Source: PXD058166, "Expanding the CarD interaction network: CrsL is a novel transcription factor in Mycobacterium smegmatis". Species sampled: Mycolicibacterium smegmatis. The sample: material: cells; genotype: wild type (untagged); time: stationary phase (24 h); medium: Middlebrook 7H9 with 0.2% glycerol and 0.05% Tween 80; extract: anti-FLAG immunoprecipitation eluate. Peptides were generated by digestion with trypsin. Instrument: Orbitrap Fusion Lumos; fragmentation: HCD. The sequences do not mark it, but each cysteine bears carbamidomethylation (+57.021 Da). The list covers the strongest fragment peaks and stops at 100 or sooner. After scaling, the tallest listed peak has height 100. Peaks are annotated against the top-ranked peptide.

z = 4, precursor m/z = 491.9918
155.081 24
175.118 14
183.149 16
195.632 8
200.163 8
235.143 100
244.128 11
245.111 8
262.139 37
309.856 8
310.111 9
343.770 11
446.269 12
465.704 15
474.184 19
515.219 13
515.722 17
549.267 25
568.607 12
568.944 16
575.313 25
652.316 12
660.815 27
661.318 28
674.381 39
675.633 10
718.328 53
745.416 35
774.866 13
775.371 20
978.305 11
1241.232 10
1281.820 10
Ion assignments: {"y1": 175.12, "y4": 446.27, "y5": 575.31, "y6": 674.38, "y7": 745.42, "y12++": 660.82, "y13++": 718.33, "y14++": 774.87, "y15+++": 549.27, "a2": 235.14, "internal GP": 155.08, "internal DGH": 310.11, "y12++ iso1": 661.32, "y14++ iso1": 775.37}
Sequences that fit:
#1 YVGPIDGHDEHAVESALR	very strong, 99%
Mods: none
Calculated mass: 1963.9388 Da
Mass error: -0.4 ppm
Matched intensity: 63%
Bonds covered: 9 of 17
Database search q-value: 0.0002
Stretches of unproven order: Y1-G3, G7-H11, S15-L17